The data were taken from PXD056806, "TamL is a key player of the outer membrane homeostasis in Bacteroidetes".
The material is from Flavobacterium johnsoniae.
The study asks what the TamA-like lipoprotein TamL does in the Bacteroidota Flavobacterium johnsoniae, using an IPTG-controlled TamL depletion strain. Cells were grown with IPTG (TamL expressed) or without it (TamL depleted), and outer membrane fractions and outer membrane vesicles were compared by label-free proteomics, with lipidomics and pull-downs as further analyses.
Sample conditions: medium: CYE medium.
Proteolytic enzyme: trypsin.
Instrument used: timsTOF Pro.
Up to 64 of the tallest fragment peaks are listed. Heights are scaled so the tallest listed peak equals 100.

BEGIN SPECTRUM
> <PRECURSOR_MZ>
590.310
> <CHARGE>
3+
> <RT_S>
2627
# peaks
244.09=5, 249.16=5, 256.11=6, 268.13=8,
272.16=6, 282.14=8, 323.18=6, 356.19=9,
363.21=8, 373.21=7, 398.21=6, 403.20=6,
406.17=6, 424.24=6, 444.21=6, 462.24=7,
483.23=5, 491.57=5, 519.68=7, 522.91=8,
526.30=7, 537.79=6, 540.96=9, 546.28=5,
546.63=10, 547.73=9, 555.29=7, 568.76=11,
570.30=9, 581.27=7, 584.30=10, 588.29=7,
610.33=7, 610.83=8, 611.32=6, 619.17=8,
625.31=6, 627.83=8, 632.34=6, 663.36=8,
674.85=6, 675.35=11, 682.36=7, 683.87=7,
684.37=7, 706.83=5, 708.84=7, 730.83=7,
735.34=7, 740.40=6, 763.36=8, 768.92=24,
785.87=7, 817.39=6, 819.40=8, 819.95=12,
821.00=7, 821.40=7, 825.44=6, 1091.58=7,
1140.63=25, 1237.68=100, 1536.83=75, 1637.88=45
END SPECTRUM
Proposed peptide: MTGLEPGVHAIHIHEK
Certainty: confident
PTMs: none | Theoretical neutral mass: 1767.9090 Da | Matched intensity: 51% | Bond coverage: 9 of 15 | Stretches of unproven order: G7-H9, A10-I11, I13-K16
Fragment ions:
403.20 b4
424.24 y7^2
526.30 y4
546.63 y15^3
584.30 precursor-18^3
610.83 y11-17^2
663.36 y5
675.35 y12-17^2
683.87 y12^2
684.37 y12^2 M+1
740.40 y13^2
768.92 y14^2
1140.63 y10
1237.68 y11
1536.83 y14
1637.88 y15